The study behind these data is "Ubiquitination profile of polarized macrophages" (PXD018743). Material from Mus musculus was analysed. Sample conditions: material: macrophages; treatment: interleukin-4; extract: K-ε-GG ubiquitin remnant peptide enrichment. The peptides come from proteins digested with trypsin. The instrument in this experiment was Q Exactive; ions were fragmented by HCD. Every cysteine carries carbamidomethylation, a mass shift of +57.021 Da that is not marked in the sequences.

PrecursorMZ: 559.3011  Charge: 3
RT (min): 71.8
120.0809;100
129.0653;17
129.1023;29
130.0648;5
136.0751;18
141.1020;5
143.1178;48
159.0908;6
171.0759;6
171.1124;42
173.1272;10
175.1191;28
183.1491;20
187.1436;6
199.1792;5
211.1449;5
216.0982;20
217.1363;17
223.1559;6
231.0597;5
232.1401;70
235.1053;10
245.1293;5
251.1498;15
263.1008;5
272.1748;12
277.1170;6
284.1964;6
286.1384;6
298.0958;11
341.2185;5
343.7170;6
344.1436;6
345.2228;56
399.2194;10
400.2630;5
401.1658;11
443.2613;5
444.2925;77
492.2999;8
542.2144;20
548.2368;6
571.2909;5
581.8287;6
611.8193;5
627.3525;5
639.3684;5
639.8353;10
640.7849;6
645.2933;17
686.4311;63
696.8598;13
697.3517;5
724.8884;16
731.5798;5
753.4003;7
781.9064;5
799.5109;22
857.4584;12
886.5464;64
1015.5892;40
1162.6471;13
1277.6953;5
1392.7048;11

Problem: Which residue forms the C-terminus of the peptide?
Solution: Residue: arginine (R).

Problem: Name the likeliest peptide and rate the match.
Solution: LGLDDFESLK(gg)VIGR
P(correct): 90%

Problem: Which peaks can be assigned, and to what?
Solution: immonium F (120.08), a_2 (143.12), b_2 (171.11), y_1 (175.12), int. DD (231.06), y_2 (232.14), int. DF-CO (235.11), int. DF (263.10), int. FE (277.12), b_3 (284.20), int. GLD (286.14), y_5²⁺ (343.72), int. LDD (344.14), y_3 (345.22), b_4 (399.22), y_6²⁺ (400.26), int. GLDD (401.17), int. SLK(gg) (443.26), y_4 (444.29), y_9²⁺ (581.83), y_5 (686.43), y_11²⁺ (696.86), y_12²⁺ (753.40), y_13²⁺ (781.91), y_6 (799.51), y_7 (886.55), y_8 (1015.59), y_9 (1162.65), y_10 (1277.70), y_11 (1392.70)

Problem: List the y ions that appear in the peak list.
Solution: y1, y2, y3, y4, y5, y6, y7, y8, y9, y10, y11, y12 and y13.

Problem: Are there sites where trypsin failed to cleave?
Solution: No site was missed.

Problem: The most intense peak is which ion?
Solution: m/z 120.0809 is assigned as immonium F, that is, the immonium ion of phenylalanine.